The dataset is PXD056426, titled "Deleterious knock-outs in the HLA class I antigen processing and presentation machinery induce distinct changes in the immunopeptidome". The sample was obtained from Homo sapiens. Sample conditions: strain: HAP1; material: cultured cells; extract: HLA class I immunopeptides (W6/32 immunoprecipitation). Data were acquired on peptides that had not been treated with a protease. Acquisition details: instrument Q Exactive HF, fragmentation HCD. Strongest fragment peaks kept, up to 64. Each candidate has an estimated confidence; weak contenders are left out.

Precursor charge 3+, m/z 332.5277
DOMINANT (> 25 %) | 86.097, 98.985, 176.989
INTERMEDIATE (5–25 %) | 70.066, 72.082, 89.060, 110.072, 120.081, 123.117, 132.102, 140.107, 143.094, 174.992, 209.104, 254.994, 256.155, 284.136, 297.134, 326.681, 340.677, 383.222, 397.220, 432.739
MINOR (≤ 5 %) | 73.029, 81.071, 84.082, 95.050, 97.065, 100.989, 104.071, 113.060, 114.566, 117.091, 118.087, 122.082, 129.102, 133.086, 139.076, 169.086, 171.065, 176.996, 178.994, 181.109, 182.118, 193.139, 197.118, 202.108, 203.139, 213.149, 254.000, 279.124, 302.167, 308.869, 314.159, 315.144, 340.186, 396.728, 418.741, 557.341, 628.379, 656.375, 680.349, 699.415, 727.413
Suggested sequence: HASDRIIAL - 0.98
Modifications: none | Chemical formula: C43H74N14O13 | Precursor error: +5.3 ppm | Explained intensity: 35% | Bonds covered: 5 of 8 | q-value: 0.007 | Protein match: Transketolase (TKT, P29401) | Position in protein: 330-338 | Observed mass: 994.561 Da | Order not shown by the fragments: H1-A2, S3-R5
Fragment ions: imm L/I = 86.097; imm H = 110.072; y1 = 132.102; a2 = 181.109; y2 = 203.139; b2 = 209.104; b5++ = 284.136; b6++ = 340.677; b7++ = 397.220; b8++ = 432.739; b6 = 680.349